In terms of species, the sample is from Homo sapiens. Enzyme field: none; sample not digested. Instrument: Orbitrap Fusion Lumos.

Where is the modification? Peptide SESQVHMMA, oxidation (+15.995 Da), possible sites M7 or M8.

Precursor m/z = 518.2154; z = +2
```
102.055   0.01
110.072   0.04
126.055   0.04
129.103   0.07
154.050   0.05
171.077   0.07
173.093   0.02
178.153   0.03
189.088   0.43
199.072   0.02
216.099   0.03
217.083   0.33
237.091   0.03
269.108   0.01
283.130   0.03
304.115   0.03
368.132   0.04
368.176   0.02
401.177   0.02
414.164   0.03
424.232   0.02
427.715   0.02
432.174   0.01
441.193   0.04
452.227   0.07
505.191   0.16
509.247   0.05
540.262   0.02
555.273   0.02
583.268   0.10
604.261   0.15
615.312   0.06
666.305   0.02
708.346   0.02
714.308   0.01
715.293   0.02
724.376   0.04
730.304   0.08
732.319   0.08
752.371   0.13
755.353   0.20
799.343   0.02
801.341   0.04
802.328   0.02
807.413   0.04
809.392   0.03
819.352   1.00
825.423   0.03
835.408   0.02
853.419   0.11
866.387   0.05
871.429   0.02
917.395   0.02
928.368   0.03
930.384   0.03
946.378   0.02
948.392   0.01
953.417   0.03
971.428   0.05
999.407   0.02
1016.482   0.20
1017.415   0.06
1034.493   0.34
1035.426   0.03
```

Result: site M8, SESQVHMM(ox)A. Putting the modification on M8 matches y2+ at 237.091 and b7+ at 799.343; putting it on M7 does not.

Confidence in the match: 0.98
Assigned peaks: {"237.091": "y2+", "368.132": "y3+", "505.191": "y4+", "604.261": "y5+", "732.319": "y6+", "819.352": "y7+", "948.392": "y8+", "217.083": "b2+", "304.115": "b3+", "432.174": "b4+", "799.343": "b7+", "946.378": "b8+", "173.093": "y2-CH4SO+", "441.193": "y4-CH4SO+", "540.262": "y5-CH4SO+", "715.293": "y6-NH3+", "755.353": "y7-CH4SO+", "801.341": "y7-H2O+", "802.328": "y7-NH3+", "401.177": "y7-H2O++", "930.384": "y8-H2O+", "199.072": "b2-H2O+", "414.164": "b4-H2O+", "928.368": "b8-H2O+", "189.088": "a2+", "1035.426": "p+", "216.099": "SQ internal", "269.108": "HM internal", "368.176": "VHM internal", "452.227": "SQVH internal", "102.055": "Imm-E", "110.072": "Imm-H"}